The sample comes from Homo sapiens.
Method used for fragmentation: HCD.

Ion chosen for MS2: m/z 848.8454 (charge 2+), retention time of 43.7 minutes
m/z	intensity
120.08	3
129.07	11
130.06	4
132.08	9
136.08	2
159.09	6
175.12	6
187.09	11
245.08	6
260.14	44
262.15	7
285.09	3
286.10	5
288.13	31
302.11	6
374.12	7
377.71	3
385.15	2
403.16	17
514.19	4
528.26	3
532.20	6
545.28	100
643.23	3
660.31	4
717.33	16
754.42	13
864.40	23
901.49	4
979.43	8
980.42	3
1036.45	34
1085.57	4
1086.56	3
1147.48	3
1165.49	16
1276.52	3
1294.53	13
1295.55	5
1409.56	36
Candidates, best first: {"TWDEEGDFGDPWSR": 0.99}
Bond coverage: 11 of 13; From protein: Melanoma-associated antigen D1 (MAGED1, Q9Y5V3); Position in protein: 716-729; Measured neutral mass: 1695.676 Da; Residues the ladder does not order: T1-W2, P11-W12
Fragment annotation:
175.12 y1
262.15 y2
545.28 y4
660.31 y5
717.33 y6
864.40 y7
979.43 y8
1036.45 y9
1165.49 y10
1294.53 y11
1409.56 y12
288.13 b2
403.16 b3
532.20 b4
528.26 y4-NH3
1147.48 y10-H2O
1276.52 y11-H2O
385.15 b3-H2O
514.19 b4-H2O
643.23 b5-H2O
260.14 a2
245.08 int(DE)
302.11 int(WD)
374.12 int(DEE)
120.08 imm F
159.09 imm W